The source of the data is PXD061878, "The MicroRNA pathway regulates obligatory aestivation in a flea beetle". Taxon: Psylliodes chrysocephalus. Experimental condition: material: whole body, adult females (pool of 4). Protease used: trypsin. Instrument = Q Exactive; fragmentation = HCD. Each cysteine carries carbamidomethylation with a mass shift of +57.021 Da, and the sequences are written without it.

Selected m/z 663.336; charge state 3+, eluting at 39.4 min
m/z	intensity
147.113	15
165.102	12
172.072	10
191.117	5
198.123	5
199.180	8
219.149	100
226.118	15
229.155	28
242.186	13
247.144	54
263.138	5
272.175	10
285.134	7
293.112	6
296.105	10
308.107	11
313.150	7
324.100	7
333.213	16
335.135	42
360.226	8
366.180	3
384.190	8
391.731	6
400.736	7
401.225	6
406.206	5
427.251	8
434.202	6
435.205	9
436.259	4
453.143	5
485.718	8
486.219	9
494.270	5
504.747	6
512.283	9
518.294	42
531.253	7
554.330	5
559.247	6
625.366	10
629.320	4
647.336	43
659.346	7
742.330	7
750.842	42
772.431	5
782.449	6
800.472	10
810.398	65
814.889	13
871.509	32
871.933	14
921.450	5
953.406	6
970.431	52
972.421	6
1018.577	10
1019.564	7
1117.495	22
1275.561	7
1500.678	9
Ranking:
  FVIKPQSAFCYEGQSVK (confidence 0.99)
Formula: C91H138N22O26S; Bond coverage: 12 of 16; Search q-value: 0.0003; Protein match: non-specific serine/threonine protein kinase (PSYICH_LOCUS4557, A0A9P0CR31); Location: 8269-8285; Neutral mass: 1986.986 Da; Residues whose order the peaks leave open: F1-V2, P5-Q6, G13-Q14, S15-V16
Matched peaks:
147.113	y1+
198.123	internal PQ-CO
219.149	a2+
226.118	internal PQ
229.155	y2-NH3+
242.186	internal IK
247.144	b2+
293.112	internal YE
296.105	internal CY-CO
308.107	internal FC
313.150	internal PQS
324.100	internal CY
333.213	y3+
360.226	b3+
384.190	internal PQSA
391.731	b7-H2O++
400.736	b7++
427.251	b8-H2O++
434.202	internal QSAF
436.259	b8++
453.143	internal CYE
485.718	y8++
486.219	y8++ M+1
518.294	y5+
531.253	internal PQSAF
559.247	y9++
629.320	y6-H2O+
647.336	y6+
742.330	y13-NH3++
750.842	y13++
782.449	b7-H2O+
800.472	b7+
810.398	y7+
814.889	y14++
871.509	b8+
921.450	b16++
953.406	y8-NH3+
970.431	y8+
1018.577	b9+
1117.495	y9+
1275.561	y11+
1500.678	y13+